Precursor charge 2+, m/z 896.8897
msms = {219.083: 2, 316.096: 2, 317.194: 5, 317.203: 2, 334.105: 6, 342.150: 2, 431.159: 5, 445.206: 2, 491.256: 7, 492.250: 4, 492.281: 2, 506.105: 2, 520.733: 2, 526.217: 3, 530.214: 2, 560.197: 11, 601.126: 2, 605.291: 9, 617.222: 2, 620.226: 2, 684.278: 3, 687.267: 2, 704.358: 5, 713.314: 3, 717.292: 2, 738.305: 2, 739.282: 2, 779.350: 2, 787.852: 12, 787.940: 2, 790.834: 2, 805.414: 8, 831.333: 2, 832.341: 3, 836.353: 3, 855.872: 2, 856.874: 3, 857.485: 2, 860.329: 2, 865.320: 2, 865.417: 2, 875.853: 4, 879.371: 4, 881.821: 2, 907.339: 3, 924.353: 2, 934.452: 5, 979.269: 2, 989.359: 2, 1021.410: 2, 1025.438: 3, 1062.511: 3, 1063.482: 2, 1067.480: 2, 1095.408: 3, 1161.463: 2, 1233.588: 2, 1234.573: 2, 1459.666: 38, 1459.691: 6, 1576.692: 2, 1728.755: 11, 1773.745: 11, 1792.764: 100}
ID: M[Oxidation]ADPEGNQETVNSSAAR 99%
Modifications: oxidation on M1
Chemical formula: C69H113N23O31S
Mass error: -2.5 ppm
From protein: E3 ubiquitin-protein ligase TRIP12 (TRIP12, E1B7Q7)
Residues: 356-372
Protein's organism: Bos taurus
Peak labels: 219.08 [b2], 316.10 [b3-H2O], 317.19 [y3], 334.11 [b3], 431.16 [b4], 491.26 [y5], 560.20 [b5], 605.29 [y6], 617.22 [b6], 704.36 [y7], 779.35 [y15-NH3++], 787.85 [y15++], 805.41 [y8], 934.45 [y9], 1062.51 [y10], 1233.59 [y12], 1459.67 [y14], 1792.76 [precursor]

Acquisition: Sample organism: Bos taurus. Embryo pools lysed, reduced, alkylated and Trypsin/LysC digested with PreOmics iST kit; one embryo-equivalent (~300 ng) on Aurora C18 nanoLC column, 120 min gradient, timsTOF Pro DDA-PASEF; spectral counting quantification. Protease used: trypsin. The instrument in this experiment was timsTOF Pro.